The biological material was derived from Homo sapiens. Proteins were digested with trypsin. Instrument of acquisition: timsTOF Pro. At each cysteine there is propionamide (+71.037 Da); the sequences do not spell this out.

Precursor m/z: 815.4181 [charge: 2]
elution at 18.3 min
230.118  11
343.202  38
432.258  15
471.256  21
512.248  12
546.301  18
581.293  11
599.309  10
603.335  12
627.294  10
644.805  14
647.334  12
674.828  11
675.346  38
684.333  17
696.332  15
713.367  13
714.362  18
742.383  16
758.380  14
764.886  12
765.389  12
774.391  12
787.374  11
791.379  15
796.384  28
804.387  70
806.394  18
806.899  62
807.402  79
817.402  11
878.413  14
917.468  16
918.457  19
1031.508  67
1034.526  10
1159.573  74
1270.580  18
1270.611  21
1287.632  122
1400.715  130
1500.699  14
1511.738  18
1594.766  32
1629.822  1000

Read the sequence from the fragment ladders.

From precursor m/z 815.4181 and charge 2+, the neutral mass comes to 1628.822 Da.

The y-ion series, read from the C-terminus, with a start of 19.018 (water plus a proton):
y? 432.258: +413.240 = a gap that this step does not resolve
y? 546.301: +114.043 = N
y? 675.346: +129.045 = E
y? 804.387: +129.041 = E
y? 917.468: +113.081 = L/I
y? 1031.508: +114.040 = N
y? 1159.573: +128.065 = Q
y? 1287.632: +128.059 = Q
y? 1400.715: +113.083 = L/I
What remains between the final y ion and the whole peptide (MH+)? 229.11 = possibly Q + T

The b ladder begins at 1.007 (a proton) and is read from the N-terminus:
b? 343.202: +342.195 = possibly R + W
b? 471.256: +128.054 = Q
b? 599.309: +128.053 = Q
b? 713.367: +114.058 = N

So far the sequence reads {229.11}LQQNLEEN{413.240}, with masses in place of the unread parts. I and L are not distinguished.

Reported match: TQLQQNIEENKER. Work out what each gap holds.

The gap of 229.11 is TQ, calculated 229.106.
The gap of 413.240 is KER, calculated 413.239.
Calculated mass 1628.812 Da; observed 1628.822 Da.

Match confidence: near certain
Assigned peaks: 343.20: b3, 432.26: y3, 471.26: b4, 546.30: y4, 581.29: b5-H2O, 599.31: b5, 675.35: y5, 696.33: b6-NH3, 713.37: b6, 764.89: y12²⁺, 765.39: y12²⁺ iso1, 787.37: y6-NH3, 804.39: y6, 806.39: parent-H2O²⁺, 806.90: parent-NH3²⁺, 807.40: parent-NH3²⁺ iso1, 917.47: y7, 1031.51: y8, 1159.57: y9, 1270.61: y10-NH3, 1287.63: y10, 1400.72: y11, 1511.74: y12-NH3, 1629.82: parent